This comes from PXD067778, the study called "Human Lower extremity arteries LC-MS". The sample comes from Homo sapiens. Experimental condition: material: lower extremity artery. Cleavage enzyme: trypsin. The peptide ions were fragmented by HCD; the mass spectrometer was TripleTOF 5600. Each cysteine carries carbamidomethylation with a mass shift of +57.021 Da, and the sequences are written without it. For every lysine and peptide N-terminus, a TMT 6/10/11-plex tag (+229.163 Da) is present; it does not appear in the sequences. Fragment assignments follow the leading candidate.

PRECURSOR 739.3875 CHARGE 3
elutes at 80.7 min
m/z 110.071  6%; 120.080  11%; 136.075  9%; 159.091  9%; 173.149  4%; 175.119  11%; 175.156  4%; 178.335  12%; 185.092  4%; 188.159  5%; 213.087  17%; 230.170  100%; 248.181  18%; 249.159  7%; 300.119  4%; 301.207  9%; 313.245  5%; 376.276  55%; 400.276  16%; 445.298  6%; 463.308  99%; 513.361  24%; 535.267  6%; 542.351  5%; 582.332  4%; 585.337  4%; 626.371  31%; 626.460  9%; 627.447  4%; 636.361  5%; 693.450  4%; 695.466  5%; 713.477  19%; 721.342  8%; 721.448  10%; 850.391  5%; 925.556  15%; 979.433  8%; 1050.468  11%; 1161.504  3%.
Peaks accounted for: y(1) +R at 175.12 | y(4) +SCL at 535.27 | y(5) +W at 721.34 | y(6) +E at 850.39 | y(7) +E at 979.43 | y(8) +A at 1050.47 | b(1) +A at 301.21 | b(2) +V at 400.28 | b(3) +L at 513.36 | b(5) +LS at 713.48 | b(7) +PD at 925.56 | y(9)-NH3 at 1161.50 | b(5)-H2O at 695.47 | internal-SPD at 300.12 | imm W at 159.09 | intact tag at 230.17
Best hit: AVLLSPDLQAEEWSCLR
Confidence: fairly confident, 90%
Mods: only the fixed ones; Chemical formula: C95[13C]4H159N24[15N]O30S; Precursor mass error: -4.7 ppm; Matched intensity: 43%; Bond coverage: 11 of 16; Protein: MAM domain-containing protein 2 (MAMDC2, Q7Z304); Taxon: Homo sapiens; Precursor neutral mass: 2215.141 Da